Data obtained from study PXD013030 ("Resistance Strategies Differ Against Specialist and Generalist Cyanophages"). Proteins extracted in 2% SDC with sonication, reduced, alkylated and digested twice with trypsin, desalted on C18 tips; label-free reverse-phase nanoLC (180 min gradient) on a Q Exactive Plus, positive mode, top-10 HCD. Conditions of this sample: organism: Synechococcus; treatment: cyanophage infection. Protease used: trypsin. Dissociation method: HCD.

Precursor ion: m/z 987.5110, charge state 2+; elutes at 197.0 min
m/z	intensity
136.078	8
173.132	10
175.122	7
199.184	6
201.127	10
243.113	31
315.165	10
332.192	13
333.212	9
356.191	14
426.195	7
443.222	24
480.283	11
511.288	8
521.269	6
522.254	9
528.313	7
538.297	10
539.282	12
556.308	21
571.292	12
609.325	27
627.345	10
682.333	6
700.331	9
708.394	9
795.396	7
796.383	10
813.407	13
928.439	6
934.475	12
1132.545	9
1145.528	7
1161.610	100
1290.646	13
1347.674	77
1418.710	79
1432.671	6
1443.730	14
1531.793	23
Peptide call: SLNQLAGEPNELVEFSVK (prob. 0.99)
Matched intensity: 72%
Order taken from the database: S1-N3, P9-L12, S16-K18
Fragment matches: 315.165 [b_3], 333.212 [y_3], 356.191 [LNQ internal], 426.195 [b_4-NH3], 443.222 [b_4], 480.283 [y_4], 528.313 [a_5], 538.297 [b_5-H2O], 539.282 [b_5-NH3], 556.308 [b_5], 609.325 [y_5], 627.345 [b_6], 708.394 [y_6], 795.396 [b_8-H2O], 796.383 [b_8-NH3], 813.407 [b_8], 1161.610 [y_10], 1290.646 [y_11], 1347.674 [y_12], 1418.710 [y_13], 1531.793 [y_14]